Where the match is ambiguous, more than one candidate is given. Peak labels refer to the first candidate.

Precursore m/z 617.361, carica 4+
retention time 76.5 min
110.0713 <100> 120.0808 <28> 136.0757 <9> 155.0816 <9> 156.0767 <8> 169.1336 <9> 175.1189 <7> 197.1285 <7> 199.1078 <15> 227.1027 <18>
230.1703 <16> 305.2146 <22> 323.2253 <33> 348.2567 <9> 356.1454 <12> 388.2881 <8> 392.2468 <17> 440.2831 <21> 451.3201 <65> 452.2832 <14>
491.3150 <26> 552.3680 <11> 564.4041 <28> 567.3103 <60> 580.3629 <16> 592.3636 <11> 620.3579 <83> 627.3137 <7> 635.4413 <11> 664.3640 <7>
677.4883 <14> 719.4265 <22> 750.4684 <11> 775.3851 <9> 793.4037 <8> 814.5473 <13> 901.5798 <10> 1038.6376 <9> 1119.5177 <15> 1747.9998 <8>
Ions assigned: 451.3201 = y1, 564.4041 = y2, 677.4883 = y3, 814.5473 = y4, 901.5798 = y5, 1038.6376 = y6, 1747.9998 = y12, 392.2468 = b1, 491.3150 = b2, 620.3579 = b3, 719.4265 = b4, 592.3636 = a3, 169.1336 = int(VP-CO), 197.1285 = int(VP), 199.1078 = int(PE-CO), 227.1027 = int(PE), 356.1454 = int(PEE), 110.0713 = imm H, 305.2146 = intact tag
Best hit: [+304.2071]-SVEVPEELQLHSHLLK[+304.2071], 0.99
Modifications: a TMTpro tag on the N-terminus and a TMTpro tag on K16; Monoisotopic mass: 2465.4139 Da; Matched intensity: 61%; Neutral mass: 2465.415 Da

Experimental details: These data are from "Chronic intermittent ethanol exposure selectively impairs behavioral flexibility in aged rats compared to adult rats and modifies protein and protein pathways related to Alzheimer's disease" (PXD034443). The sample comes from Rattus norvegicus. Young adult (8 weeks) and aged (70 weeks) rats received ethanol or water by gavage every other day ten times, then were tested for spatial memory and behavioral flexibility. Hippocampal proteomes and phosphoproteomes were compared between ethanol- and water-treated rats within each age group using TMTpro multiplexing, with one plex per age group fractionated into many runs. The digesting enzyme was trypsin. The experiment used Q Exactive HF as its mass spectrometer.